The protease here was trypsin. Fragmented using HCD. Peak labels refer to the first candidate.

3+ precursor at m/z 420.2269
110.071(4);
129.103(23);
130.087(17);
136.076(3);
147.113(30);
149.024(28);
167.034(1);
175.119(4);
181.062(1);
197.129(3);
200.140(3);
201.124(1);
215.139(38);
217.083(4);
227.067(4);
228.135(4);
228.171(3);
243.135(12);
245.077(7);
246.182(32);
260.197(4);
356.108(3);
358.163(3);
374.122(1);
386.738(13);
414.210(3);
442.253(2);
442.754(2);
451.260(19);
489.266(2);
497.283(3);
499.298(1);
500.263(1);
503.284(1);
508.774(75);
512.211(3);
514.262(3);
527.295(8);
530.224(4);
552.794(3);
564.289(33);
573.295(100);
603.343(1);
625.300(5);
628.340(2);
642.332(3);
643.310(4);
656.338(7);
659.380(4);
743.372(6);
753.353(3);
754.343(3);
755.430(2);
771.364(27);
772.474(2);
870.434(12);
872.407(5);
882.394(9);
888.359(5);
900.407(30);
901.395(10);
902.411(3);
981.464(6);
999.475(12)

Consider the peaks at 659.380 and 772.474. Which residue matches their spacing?
The peaks are 113.094 apart, matching leucine or isoleucine (L/I) with residue mass 113.084.

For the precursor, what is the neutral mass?
1257.659 Da. Working: subtract the proton mass 1.00728 from the m/z, then multiply by 3.

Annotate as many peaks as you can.
y(1) (147.11); y(2) (246.18); y(4) (503.28); y(5) (659.38); y(6) (772.47); y(6)++ (386.74); y(7)++ (451.26); y(8)++ (508.77); y(9)++ (573.30); b(2) (243.14); b(3) (358.16); y(1)-H2O (129.10); y(1)-NH3 (130.09); y(2)-H2O (228.17); y(7)-H2O++ (442.25); y(8)-NH3++ (500.26); y(9)-H2O++ (564.29); a(2) (215.14); int(ED-CO) (217.08); int(ED-H2O) (227.07); int(ED) (245.08); int(EDE-H2O) (356.11); int(EDE) (374.12); int(RQE) (414.21); int(DELR) (514.26); int(ELRQ) (527.30); y(7)-H2O++ isotope (442.75)

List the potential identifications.
LEDELRQEVK
Certainty: confident, 99%

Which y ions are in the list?
y1, y2, y4, y5, y6, y7, y8 and y9.

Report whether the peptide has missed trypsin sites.
Yes: after R6 (1 in all).